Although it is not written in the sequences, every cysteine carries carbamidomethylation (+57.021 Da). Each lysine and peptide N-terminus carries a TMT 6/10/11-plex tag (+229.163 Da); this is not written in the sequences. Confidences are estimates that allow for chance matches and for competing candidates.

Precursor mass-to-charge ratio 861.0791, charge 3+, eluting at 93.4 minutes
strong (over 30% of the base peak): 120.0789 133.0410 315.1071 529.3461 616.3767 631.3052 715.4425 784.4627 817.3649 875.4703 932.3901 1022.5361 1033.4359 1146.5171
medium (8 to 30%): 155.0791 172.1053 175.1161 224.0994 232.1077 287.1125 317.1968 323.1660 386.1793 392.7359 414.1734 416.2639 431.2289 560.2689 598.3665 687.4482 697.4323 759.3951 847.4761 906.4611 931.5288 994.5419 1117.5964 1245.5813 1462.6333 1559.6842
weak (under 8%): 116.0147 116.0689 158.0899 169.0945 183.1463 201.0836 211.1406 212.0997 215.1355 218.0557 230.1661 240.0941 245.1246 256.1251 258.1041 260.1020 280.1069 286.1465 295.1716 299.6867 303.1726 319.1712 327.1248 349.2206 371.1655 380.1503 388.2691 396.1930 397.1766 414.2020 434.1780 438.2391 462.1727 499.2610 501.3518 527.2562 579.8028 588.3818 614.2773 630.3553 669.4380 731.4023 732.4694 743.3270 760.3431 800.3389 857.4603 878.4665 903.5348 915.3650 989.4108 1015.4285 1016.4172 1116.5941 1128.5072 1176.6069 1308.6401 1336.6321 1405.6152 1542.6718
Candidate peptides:
  SVLSVCFPGCVLTN(deam)GEAEQQR: 99%
Molecular formula: C106[13C]4H178N29[15N]O37S2 | Mass error: -14.0 ppm | Matched intensity: 78% | Protein match: Guanine nucleotide-binding protein subunit alpha-13 (Gna13, P27601) | Position in protein: 9-29 | Protein's organism: Mus musculus
Annotation: {"imm(F)": 120.0789, "imm(C(cam))": 133.0410, "PG internal": 155.0791, "y1-NH3": 158.0899, "y1": 175.1161, "EA internal": 201.0836, "LT internal": 215.1355, "GC internal": 218.0557, "whole tag": 230.1661, "VC-CO internal": 232.1077, "EQ-H2O internal": 240.0941, "FP internal": 245.1246, "EQ internal": 258.1041, "VC internal": 260.1020, "y2-NH3": 286.1465, "y2": 303.1726, "PGC internal": 315.1071, "b1": 317.1968, "a2": 388.2691, "PGCV internal": 414.1734, "y3-NH3": 414.2020, "b2": 416.2639, "y3": 431.2289, "CFPG internal": 462.1727, "a3": 501.3518, "PGCVL internal": 527.2562, "b3": 529.3461, "y4": 560.2689, "a4": 588.3818, "b4-H2O": 598.3665, "y5-NH3": 614.2773, "b4": 616.3767, "y5": 631.3052, "a5": 687.4482, "b5-H2O": 697.4323, "b5": 715.4425, "y6": 760.3431, "y7-NH3": 800.3389, "y7": 817.3649, "a6": 847.4761, "b6-H2O": 857.4603, "b6": 875.4703, "y8-NH3": 915.3650, "y8": 932.3901, "a7": 994.5419, "y9-H2O": 1015.4285, "y9-NH3": 1016.4172, "b7": 1022.5361, "y9": 1033.4359, "y10-H2O": 1128.5072, "y10": 1146.5171, "b9": 1176.6069, "y11": 1245.5813, "a10": 1308.6401, "b10": 1336.6321, "y12": 1405.6152, "y13": 1462.6333, "y14-NH3": 1542.6718, "y14": 1559.6842}

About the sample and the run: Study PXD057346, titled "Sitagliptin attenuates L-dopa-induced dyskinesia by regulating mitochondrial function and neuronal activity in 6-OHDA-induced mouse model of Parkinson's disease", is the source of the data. Biological source: Mus musculus. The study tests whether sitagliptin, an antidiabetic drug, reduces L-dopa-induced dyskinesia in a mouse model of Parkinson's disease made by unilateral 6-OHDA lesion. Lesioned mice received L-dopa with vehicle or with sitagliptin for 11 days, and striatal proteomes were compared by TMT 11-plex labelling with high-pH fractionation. The protease used was trypsin. MS2 spectra: HCD, acquired on Orbitrap Exploris 240.